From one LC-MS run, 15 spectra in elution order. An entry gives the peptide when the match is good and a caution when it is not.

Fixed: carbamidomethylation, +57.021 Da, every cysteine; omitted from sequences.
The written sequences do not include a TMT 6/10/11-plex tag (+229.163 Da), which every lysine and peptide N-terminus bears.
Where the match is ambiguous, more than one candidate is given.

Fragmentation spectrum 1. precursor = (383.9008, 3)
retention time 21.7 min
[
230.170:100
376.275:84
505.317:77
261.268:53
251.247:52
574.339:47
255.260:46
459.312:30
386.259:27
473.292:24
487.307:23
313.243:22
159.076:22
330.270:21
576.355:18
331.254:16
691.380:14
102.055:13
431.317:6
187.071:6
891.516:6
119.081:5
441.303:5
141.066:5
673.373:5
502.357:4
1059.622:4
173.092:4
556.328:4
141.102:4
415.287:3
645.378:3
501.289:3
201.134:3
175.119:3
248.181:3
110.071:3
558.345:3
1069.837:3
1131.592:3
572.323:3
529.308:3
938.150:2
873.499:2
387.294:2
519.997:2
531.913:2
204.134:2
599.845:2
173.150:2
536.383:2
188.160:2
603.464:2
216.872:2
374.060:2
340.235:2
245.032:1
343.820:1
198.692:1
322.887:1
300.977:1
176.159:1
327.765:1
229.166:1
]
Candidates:
1. VGSTAEK, 80%
Matched peaks:
imm E: 102.055
intact tag: 230.170
y1+: 376.275
b2+: 386.259
b3+: 473.292
y2-H2O+: 487.307
y2+: 505.317
b4-H2O+: 556.328
y3-H2O+: 558.345
b4+: 574.339
y3+: 576.355
b5+: 645.378

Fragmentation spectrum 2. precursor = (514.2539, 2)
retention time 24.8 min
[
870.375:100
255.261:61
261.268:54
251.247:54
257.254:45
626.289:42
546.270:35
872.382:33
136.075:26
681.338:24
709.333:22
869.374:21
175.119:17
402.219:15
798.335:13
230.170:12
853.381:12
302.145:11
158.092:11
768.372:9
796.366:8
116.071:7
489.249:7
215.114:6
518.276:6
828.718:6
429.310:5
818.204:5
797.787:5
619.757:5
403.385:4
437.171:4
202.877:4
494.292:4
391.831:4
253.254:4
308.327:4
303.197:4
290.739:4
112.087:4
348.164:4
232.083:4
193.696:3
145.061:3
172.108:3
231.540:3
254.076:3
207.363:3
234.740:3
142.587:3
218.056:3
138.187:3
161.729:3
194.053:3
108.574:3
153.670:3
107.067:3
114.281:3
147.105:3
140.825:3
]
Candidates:
1. GDSGYSGR, 75%
Matched peaks:
imm R-NH3: 112.087
imm Y: 136.075
y1-NH3+: 158.092
y1+: 175.119
y2-NH3+: 215.114
intact tag: 230.170
y3-NH3+: 302.145
b2+: 402.219
b3+: 489.249
a4+: 518.276
b4+: 546.270
y6+: 626.289
a5+: 681.338
b5+: 709.333
a6+: 768.372
b6+: 796.366
b7+: 853.381

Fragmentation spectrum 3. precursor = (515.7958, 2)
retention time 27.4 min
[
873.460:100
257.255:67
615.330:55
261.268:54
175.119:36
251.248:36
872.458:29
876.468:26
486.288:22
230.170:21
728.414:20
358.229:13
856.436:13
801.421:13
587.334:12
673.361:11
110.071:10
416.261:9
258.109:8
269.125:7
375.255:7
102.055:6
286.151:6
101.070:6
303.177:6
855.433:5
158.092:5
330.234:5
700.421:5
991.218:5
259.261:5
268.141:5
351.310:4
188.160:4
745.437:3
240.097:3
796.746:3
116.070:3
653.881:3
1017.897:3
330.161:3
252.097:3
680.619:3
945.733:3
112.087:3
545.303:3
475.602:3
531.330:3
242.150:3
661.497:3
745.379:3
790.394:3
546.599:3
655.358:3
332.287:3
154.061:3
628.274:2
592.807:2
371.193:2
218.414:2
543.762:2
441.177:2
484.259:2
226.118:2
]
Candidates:
1. QQELGAR, 65%
Matched peaks:
imm Q: 101.070
imm E: 102.055
imm R-NH3: 112.087
y1-NH3+: 158.092
y1+: 175.119
intact tag: 230.170
internal LGA: 242.150
y3-NH3+: 286.151
y3+: 303.177
a1+: 330.234
b1+: 358.229
internal QEL: 371.193
y4+: 416.261
b2+: 486.288
y5+: 545.303
a3+: 587.334
b3+: 615.330
y6-H2O+: 655.358
y6+: 673.361
a4+: 700.421
b4+: 728.414

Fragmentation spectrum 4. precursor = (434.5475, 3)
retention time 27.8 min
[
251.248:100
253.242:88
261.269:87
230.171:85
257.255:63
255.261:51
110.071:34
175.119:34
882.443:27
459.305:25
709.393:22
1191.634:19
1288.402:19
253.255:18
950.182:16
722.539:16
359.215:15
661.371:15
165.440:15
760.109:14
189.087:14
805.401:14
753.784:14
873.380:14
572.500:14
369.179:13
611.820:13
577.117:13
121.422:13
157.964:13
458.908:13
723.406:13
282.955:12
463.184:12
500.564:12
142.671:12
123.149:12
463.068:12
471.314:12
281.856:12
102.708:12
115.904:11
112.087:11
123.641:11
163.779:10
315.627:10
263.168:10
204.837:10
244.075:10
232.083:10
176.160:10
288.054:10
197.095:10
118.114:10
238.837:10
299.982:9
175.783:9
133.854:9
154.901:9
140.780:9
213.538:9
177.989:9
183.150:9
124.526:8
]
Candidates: no peptide assigned

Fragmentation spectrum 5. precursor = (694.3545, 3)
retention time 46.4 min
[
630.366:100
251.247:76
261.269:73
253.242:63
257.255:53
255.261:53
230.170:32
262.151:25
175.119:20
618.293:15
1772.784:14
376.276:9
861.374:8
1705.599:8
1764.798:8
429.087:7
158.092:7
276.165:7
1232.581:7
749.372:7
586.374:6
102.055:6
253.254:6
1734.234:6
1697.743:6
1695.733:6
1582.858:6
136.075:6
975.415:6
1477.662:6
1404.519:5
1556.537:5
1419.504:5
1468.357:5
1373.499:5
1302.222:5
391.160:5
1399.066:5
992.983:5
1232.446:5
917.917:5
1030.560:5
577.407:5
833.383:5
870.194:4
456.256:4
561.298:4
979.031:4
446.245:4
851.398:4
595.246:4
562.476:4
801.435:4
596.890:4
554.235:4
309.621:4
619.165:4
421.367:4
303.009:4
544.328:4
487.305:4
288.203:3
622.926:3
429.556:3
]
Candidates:
1. SEGDNENKTSVAESR, 90%
Calculated mass: 2080.0438 Da; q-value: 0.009
Matched peaks:
imm E: 102.055
y1-NH3+: 158.092
y1+: 175.119
intact tag: 230.170
y2+: 262.151
b2+: 446.245
y5+: 561.298
b4+: 618.293
y7+: 749.372
a6+: 833.383
b6+: 861.374
b7+: 975.415

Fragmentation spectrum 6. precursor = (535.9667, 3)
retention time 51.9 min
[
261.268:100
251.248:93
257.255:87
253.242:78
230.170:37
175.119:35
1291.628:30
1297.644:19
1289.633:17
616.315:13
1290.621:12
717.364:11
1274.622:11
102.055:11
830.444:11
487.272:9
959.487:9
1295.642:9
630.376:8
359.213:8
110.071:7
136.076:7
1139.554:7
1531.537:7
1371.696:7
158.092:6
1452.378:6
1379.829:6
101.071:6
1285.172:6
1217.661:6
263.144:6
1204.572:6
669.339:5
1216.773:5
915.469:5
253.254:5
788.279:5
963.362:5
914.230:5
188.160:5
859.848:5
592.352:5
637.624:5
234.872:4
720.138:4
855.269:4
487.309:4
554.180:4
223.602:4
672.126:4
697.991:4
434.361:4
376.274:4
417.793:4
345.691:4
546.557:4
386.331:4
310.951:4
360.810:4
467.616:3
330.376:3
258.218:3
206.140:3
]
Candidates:
1. EQETLEKDR, 90%
Calculated mass: 1604.8775 Da; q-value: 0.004; Taxon: Mytilus galloprovincialis
Matched peaks:
imm Q: 101.071
imm E: 102.055
y1-NH3+: 158.092
y1+: 175.119
intact tag: 230.170
b1+: 359.213
b2+: 487.272
b3+: 616.315
y3-NH3+: 630.376
b4+: 717.364
b5+: 830.444
b6+: 959.487

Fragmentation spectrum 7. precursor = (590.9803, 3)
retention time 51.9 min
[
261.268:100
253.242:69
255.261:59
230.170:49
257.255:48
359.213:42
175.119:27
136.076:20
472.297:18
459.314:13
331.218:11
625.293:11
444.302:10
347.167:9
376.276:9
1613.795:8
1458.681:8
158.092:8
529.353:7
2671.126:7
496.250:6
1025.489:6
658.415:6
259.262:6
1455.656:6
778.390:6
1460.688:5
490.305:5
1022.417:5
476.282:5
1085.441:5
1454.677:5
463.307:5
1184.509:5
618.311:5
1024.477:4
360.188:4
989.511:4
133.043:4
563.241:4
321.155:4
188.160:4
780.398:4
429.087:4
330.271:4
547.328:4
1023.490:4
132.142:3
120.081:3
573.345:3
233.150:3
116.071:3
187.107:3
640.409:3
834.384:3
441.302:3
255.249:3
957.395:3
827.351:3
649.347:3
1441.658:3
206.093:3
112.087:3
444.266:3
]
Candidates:
1. KVEESDEGTYR, 90%
Calculated mass: 1769.9201 Da; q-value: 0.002; Taxon: Mytilus galloprovincialis
Matched peaks:
imm R-NH3: 112.087
imm Y: 136.076
y1-NH3+: 158.092
y1+: 175.119
intact tag: 230.170
y2-NH3+: 321.155
y4+: 496.250
y5+: 625.293
y7+: 827.351
y9+: 1085.441
y10+: 1184.509

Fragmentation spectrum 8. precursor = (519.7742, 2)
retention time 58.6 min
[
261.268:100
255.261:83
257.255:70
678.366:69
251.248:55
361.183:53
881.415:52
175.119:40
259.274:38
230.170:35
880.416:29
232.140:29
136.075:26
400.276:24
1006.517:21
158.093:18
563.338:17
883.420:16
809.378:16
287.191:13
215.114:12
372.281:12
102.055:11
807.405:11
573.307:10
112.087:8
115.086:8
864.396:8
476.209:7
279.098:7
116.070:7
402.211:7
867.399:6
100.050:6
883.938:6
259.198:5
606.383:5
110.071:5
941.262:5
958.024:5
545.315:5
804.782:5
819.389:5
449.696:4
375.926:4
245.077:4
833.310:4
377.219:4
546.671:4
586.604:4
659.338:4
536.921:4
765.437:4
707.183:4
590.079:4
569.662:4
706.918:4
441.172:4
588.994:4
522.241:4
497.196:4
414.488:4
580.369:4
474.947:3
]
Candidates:
1. GLYDEGR, 90%
Calculated mass: 1037.5345 Da; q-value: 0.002; Taxon: Mytilus galloprovincialis
Matched peaks:
imm E: 102.055
imm R-NH3: 112.087
imm Y: 136.075
y1-NH3+: 158.093
y1+: 175.119
y2-NH3+: 215.114
intact tag: 230.170
y2+: 232.140
a1+: 259.198
b1+: 287.191
y3+: 361.183
a2+: 372.281
b2+: 400.276
y4+: 476.209
b3+: 563.338
b4+: 678.366
b5+: 807.405

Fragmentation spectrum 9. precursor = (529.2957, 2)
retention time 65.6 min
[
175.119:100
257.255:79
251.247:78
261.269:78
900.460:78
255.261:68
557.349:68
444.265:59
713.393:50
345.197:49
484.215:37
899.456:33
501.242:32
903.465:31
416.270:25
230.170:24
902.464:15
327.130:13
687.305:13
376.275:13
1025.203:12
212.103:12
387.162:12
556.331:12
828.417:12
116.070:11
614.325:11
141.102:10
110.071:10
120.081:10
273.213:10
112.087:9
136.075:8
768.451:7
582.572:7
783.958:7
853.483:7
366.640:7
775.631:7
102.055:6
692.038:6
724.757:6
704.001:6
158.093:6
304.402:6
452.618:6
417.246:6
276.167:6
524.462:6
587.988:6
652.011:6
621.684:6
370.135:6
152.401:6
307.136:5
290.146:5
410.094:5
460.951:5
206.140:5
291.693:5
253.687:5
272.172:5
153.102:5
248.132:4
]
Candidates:
1. DVLPNDR, 60%
Matched peaks:
imm R-NH3: 112.087
y1-NH3+: 158.093
y1+: 175.119
intact tag: 230.170
y2+: 290.146
internal PND: 327.130
b1+: 345.197
y3-NH3+: 387.162
a2+: 416.270
b2+: 444.265
y4-NH3+: 484.215
y4+: 501.242
b3+: 557.349
y5+: 614.325
y6+: 713.393
b5+: 768.451

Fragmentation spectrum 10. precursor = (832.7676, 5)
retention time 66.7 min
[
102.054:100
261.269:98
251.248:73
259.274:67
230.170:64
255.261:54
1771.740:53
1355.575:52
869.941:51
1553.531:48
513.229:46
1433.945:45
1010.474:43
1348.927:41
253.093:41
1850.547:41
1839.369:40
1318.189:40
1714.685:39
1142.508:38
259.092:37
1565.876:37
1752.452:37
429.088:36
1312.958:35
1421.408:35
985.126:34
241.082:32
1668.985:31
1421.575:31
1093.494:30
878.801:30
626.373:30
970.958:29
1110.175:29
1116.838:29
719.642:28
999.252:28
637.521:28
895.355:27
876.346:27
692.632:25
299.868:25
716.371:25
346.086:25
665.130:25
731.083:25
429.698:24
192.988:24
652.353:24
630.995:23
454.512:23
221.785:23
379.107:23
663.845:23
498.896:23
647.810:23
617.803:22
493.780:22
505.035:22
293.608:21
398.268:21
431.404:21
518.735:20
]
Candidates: not identified

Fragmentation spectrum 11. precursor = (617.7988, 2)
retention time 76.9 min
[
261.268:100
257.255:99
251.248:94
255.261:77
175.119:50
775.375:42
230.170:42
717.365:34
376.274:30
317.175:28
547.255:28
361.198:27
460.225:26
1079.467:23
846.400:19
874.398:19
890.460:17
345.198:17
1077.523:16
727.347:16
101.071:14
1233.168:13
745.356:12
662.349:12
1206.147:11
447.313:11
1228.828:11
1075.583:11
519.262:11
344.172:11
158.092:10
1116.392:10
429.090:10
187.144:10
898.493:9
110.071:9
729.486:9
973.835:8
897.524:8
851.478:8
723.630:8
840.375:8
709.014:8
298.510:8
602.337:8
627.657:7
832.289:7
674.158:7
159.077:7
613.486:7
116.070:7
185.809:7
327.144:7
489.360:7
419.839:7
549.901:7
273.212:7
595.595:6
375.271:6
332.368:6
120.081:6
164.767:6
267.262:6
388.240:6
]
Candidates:
1. DDSPTEWR, 80%
Matched peaks:
y1-NH3+: 158.092
y1+: 175.119
intact tag: 230.170
y2-NH3+: 344.172
b1+: 345.198
y2+: 361.198
b2+: 460.225
a3+: 519.262
b3+: 547.255
a5+: 717.365
b5-H2O+: 727.347
b5+: 745.356
y6+: 775.375
a6+: 846.400
b6+: 874.398

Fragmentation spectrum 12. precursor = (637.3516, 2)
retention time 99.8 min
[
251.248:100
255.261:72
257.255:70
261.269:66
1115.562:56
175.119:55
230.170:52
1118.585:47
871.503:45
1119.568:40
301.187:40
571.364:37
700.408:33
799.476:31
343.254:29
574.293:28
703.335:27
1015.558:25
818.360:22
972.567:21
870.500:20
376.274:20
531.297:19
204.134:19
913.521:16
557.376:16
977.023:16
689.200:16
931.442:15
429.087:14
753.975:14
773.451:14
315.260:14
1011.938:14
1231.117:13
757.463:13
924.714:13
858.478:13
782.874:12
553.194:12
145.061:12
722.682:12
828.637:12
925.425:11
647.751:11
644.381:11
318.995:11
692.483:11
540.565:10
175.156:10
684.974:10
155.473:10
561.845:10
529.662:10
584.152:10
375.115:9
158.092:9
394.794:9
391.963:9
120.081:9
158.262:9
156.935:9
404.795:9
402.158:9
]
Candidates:
1. LIDEVNADR, 95%
Calculated mass: 1272.6877 Da; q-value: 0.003
Matched peaks:
y1-NH3+: 158.092
y1+: 175.119
intact tag: 230.170
a1+: 315.260
b1+: 343.254
b3+: 571.364
y5+: 574.293
b4+: 700.408
y6+: 703.335
b5+: 799.476
y7+: 818.360
b6+: 913.521
y8+: 931.442

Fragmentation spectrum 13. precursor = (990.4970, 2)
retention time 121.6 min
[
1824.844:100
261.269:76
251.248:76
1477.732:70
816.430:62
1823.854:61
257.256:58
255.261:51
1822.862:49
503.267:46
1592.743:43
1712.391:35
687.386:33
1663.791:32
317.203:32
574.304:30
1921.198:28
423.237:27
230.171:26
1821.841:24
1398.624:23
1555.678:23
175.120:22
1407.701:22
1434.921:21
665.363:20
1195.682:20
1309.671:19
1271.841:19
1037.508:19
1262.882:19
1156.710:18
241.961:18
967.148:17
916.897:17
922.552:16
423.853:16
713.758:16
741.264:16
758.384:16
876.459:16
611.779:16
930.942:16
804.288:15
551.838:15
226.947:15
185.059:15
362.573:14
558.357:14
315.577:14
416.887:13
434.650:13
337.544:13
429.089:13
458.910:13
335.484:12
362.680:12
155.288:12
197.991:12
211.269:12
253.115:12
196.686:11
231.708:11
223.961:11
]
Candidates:
1. SADALEQNQELEFTR, 98%
Calculated mass: 1978.9799 Da; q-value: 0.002; Taxon: Mytilus galloprovincialis
Matched peaks:
y1+: 175.120
intact tag: 230.171
b1+: 317.203
y3+: 423.237
b3+: 503.267
b4+: 574.304
y5+: 665.363
b5+: 687.386
b6+: 816.430
y12+: 1477.732
y13+: 1592.743
y14+: 1663.791

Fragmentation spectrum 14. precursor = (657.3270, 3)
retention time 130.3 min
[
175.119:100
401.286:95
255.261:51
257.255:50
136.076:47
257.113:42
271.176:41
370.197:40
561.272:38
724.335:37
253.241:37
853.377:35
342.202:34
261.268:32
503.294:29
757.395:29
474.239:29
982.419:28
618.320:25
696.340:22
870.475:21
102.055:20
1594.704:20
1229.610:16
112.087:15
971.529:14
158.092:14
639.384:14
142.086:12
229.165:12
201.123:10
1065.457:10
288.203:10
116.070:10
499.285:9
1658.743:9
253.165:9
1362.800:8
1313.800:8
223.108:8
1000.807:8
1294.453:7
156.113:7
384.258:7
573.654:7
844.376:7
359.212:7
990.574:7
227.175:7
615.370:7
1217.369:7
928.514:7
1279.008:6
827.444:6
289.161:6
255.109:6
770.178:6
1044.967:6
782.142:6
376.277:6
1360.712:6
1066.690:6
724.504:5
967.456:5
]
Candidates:
1. EDSYEETIRDLTNR, 99%
Calculated mass: 1968.9592 Da; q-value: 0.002
Matched peaks:
imm E: 102.055
imm R-NH3: 112.087
imm Y: 136.076
y1-NH3+: 158.092
y1+: 175.119
y2+: 289.161
b1+: 359.212
b2+: 474.239
y4+: 503.294
b3+: 561.272
y5+: 618.320
a4+: 696.340
b4+: 724.335
y6-NH3+: 757.395
b5+: 853.377
y7-NH3+: 870.475
y8-NH3+: 971.529
b6+: 982.419
b7-H2O+: 1065.457
y10-NH3+: 1229.610

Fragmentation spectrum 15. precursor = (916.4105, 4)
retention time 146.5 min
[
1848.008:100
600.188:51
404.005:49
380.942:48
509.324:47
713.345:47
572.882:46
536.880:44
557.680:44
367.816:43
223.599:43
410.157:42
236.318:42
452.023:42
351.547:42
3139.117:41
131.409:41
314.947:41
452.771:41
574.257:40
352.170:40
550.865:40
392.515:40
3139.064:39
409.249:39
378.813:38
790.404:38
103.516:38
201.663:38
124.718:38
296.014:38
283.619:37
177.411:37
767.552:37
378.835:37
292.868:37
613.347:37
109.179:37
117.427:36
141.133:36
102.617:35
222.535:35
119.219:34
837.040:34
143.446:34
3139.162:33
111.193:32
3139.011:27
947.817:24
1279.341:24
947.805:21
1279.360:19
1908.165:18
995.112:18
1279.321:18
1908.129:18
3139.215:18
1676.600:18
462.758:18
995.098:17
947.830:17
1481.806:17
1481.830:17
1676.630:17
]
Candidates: no reliable match

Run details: Species: Mytilus galloprovincialis. Proteins were subjected to digestion with trypsin. The mass spectrometer was LTQ Orbitrap Elite.